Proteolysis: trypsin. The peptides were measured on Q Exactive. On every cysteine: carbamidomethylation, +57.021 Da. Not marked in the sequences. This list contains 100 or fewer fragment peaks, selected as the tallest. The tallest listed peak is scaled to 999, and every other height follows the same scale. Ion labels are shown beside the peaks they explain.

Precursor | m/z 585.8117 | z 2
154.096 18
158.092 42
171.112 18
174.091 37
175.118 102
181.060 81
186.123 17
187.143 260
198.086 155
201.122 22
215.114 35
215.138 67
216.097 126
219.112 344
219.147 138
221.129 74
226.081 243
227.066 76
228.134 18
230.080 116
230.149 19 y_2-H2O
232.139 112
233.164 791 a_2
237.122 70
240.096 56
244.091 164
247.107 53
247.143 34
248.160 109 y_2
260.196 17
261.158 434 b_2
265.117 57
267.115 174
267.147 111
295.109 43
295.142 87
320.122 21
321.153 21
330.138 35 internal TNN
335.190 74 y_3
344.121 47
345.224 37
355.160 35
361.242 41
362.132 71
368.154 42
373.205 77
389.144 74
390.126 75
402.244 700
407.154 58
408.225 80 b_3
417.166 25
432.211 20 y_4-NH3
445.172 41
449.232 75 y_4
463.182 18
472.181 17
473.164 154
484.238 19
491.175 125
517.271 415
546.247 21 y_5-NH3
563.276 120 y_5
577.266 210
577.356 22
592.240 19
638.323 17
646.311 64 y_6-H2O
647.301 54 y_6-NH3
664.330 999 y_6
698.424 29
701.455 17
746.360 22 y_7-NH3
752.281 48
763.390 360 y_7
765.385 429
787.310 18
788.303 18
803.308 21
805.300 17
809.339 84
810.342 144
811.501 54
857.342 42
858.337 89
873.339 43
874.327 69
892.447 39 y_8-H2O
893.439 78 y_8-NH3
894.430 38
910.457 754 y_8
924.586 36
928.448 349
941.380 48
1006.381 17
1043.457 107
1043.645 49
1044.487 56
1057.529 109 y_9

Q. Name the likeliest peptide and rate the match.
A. IFFVTNNSTK
Posterior probability: 99%
Other candidates: n/a

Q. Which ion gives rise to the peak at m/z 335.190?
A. Peak at m/z 335.190, assigned y_3: the last 3 residues (STK), charge 1+.

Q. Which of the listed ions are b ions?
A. b2 and b3.

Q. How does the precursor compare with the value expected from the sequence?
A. The calculated m/z comes out at 585.8113, for an error of +0.7 ppm.